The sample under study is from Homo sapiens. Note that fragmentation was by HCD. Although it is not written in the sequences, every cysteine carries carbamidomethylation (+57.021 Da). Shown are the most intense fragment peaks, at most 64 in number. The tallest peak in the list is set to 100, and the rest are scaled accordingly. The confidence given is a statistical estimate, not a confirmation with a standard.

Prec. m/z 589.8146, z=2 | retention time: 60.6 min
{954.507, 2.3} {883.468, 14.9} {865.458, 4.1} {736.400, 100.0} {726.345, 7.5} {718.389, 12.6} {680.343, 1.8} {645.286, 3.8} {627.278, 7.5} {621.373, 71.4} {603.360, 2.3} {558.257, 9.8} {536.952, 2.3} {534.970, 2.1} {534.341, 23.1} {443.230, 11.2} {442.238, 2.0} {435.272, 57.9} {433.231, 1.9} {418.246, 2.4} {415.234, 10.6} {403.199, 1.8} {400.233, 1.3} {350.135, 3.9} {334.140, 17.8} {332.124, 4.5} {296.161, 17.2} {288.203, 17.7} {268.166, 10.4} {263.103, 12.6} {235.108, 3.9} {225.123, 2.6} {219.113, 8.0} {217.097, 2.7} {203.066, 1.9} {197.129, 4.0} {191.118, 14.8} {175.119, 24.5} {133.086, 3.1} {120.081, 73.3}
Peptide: (pyro)-QLAFDSVFLR [high]
Mods: cyclisation to pyroglutamate on the N-terminus; Formula: C56H83N13O15; Precursor mass error: +1.3 ppm; Protein's organism: Homo sapiens; Neutral mass: 1177.615 Da
Assignments: immonium F 120.081, y1 175.119, internal AF-28 191.118, a2 197.129, internal DS 203.066, internal AF 219.113, b2 225.123, internal FD-28 235.108, internal FD 263.103, a3 268.166, y2 288.203, b3 296.161, internal FDS-18 332.124, internal AFD 334.140, internal FDS 350.135, a4 415.234, y3-17 418.246, y7-18^2 433.231, y3 435.272, y7^2 442.238, b4 443.230, y4 534.341, b5 558.257, y5-18 603.360, y5 621.373, b6-18 627.278, b6 645.286, y6-18 718.389, b7-18 726.345, y6 736.400, y7-18 865.458, y7 883.468, y8 954.507